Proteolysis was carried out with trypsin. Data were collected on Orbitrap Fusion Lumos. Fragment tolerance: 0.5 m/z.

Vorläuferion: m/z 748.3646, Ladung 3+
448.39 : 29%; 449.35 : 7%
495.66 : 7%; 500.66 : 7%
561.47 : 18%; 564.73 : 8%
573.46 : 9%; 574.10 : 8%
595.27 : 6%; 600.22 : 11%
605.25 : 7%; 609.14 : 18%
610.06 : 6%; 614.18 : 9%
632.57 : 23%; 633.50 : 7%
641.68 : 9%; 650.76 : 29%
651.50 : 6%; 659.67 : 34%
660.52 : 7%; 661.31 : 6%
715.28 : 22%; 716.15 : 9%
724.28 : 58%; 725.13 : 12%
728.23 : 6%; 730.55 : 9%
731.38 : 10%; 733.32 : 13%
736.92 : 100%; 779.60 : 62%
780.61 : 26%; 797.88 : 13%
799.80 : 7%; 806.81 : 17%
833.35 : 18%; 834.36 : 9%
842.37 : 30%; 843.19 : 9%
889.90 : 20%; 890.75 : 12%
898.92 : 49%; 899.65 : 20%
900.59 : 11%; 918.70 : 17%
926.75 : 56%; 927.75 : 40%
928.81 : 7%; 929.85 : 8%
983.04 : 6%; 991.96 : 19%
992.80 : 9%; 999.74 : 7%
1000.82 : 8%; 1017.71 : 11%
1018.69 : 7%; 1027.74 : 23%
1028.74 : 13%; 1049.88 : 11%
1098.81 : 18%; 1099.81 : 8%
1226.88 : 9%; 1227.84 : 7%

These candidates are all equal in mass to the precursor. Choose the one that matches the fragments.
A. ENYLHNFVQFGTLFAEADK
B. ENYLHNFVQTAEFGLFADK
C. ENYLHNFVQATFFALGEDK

The answer is C. Matched b and y ions by option: 9 for A, 14 for B and 21 for C.

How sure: 0.99
Fragment ions:
448.39  y4
561.47  y5
632.57  y6
779.60  y7
926.75  y8
1027.74  y9
1098.81  y10
1226.88  y11
614.18  y11++
736.92  y13++
1000.82  y17++
1017.71  b8
573.46  b9++
609.14  b10++
659.67  b11++
733.32  b12++
806.81  b13++
842.37  b14++
898.92  b15++
728.23  y13-H2O++
999.74  b8-H2O
600.22  b10-H2O++
650.76  b11-H2O++
724.28  b12-H2O++
833.35  b14-H2O++
889.90  b15-H2O++
991.96  b17++ or y17-H2O++
449.35  y4 iso1
633.50  y6 iso1
780.61  y7 iso1
927.75  y8 iso1
1018.69  b8 iso1
1028.74  y9 iso1
1099.81  y10 iso1
1227.84  y11 iso1